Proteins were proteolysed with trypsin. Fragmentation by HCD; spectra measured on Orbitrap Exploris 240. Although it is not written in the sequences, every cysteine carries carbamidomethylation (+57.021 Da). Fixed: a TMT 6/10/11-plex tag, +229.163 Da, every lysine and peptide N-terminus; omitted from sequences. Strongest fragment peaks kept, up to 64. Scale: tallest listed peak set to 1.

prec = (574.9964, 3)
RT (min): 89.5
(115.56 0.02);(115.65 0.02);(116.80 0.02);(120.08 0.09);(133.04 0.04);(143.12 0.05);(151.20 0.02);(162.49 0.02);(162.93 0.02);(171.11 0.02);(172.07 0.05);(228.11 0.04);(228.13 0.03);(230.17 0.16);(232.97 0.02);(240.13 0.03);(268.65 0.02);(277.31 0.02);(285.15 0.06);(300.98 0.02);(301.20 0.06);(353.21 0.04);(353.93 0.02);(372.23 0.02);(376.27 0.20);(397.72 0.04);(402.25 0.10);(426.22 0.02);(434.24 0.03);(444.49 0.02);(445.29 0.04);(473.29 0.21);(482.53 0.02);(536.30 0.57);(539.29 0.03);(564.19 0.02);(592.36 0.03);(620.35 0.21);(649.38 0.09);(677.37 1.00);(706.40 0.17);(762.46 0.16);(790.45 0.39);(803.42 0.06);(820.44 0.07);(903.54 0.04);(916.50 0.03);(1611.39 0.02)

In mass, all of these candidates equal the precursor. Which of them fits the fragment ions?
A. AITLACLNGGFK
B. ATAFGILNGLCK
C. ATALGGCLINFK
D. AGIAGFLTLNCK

B
Count of matched b and y ions: 2 for A, 13 for B, 4 for C and 4 for D.

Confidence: 0.99
Fragment assignments:
120.08 immonium F
133.04 immonium C(cam)
143.12 int GI-28
171.11 int GI
172.07 int NG
228.13 int LN
230.17 intact tag
268.65 y2^2+
285.15 int LNG
301.20 b1
376.27 y1
402.25 b2
445.29 a3
473.29 b3
536.30 y2
592.36 a4
620.35 b4
649.38 y3
677.37 b5
706.40 y4
762.46 a6
790.45 b6
803.42 y5-17
820.44 y5
903.54 b7
916.50 y6-17